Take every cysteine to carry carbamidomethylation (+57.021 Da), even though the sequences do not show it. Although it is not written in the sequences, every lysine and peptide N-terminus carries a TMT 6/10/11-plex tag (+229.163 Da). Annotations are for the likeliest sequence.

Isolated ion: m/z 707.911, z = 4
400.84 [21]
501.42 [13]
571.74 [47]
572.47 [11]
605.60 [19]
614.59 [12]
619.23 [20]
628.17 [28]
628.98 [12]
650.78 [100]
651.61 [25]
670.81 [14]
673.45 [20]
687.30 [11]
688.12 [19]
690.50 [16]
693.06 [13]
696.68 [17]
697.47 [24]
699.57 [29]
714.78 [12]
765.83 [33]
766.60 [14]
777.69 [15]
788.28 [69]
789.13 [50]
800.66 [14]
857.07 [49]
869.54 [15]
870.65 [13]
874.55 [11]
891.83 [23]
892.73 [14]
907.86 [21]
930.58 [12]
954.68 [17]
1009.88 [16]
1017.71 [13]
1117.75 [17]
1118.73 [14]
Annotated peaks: 501.42 b3, 571.74 y13³⁺, 572.47 y3-NH3, 628.17 b10²⁺, 650.78 y10²⁺, 699.57 b5, 714.78 y11²⁺, 765.83 b12²⁺, 788.28 y12²⁺, 869.54 b7, 1117.75 b9, 1118.73 b9 13C
Proposed peptides:
1. ASLPTLGFTHFQPAQLTTVGKR	90%
PTMs: only the fixed ones | Formula: C124[13C]8H212N32[15N]2O34 | Calculated mass: 2827.6114 Da | Intensity explained: 42% | Cleavages seen: 7 of 21 | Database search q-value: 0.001 | Source protein: Adenylosuccinate lyase (ADSL, P30566) | Location: 150-171 | Species: Homo sapiens | Precursor neutral mass: 2827.615 Da

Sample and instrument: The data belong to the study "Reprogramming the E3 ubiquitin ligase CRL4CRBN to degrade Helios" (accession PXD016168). The biological source of the sample is Homo sapiens. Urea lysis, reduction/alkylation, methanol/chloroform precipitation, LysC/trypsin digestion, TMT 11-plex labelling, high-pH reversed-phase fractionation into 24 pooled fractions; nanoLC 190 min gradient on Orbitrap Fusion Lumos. The proteins were cleaved with trypsin. Acquisition details: instrument Orbitrap Fusion Lumos, fragmentation CID. Fragment masses are of low resolution, good to about 0.5 m/z.